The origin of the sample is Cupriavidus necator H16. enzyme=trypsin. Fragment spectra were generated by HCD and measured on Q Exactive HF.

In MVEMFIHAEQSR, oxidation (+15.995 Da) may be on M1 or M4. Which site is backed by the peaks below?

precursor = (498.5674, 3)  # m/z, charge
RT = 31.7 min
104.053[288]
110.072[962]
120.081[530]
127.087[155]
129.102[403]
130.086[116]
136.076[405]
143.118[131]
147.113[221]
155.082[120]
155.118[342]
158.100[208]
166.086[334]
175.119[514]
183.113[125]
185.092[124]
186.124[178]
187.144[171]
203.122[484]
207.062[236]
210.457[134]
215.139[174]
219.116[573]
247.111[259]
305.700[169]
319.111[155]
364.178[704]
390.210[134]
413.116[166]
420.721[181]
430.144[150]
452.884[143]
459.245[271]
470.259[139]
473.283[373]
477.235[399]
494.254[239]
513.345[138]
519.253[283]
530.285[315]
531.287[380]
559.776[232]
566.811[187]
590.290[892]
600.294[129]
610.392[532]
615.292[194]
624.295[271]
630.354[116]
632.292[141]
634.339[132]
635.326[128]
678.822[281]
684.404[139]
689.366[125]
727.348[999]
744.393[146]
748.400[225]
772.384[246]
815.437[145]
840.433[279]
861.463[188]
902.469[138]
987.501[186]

Looking at b2 at 247.111, y9 2+ at 559.776 and y10 2+ at 624.295, the match is with M1, not with M4. M[Oxidation]VEMFIHAEQSR, with M1 as the site.

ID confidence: confident
Fragment ions: y1 (175.12) | y3 (390.21) | y4 (519.25) | y5 (590.29) | y6 (727.35) | y6 2+ (364.18) | y7 (840.43) | y7 2+ (420.72) | y8 (987.50) | y8 2+ (494.25) | y9 2+ (559.78) | y10 2+ (624.30) | b2 (247.11) | y10-H2O 2+ (615.29) | b2-CH4SO (183.11) | a2 (219.12) | parent-CH4SO 3+ (477.24) | imm M (104.05) | imm H (110.07) | imm F (120.08)